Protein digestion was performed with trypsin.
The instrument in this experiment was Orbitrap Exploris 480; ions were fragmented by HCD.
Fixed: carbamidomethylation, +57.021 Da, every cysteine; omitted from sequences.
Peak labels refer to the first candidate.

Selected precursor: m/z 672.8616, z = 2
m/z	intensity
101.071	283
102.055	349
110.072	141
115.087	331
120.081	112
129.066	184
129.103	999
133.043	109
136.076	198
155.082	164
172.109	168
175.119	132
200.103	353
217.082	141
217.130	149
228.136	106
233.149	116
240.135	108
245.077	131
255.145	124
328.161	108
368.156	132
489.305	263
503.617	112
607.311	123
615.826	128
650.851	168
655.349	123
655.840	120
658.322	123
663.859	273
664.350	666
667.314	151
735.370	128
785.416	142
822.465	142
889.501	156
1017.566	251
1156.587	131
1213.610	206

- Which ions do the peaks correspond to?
  101.071 is a2, 102.055 is imm(E), 129.066 is b2, 172.109 is a3, 200.103 is b3, 233.149 is y2, 328.161 is b4, 368.156 is b5-NH3, 489.305 is y4, 607.311 is b13++, 663.859 is precursor-H2O++, 664.350 is precursor-NH3++, 889.501 is y8, 1017.566 is y10, 1213.610 is b13

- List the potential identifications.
  GAAQGATEAVKQTL
Certainty: very high
Close rivals: none in contention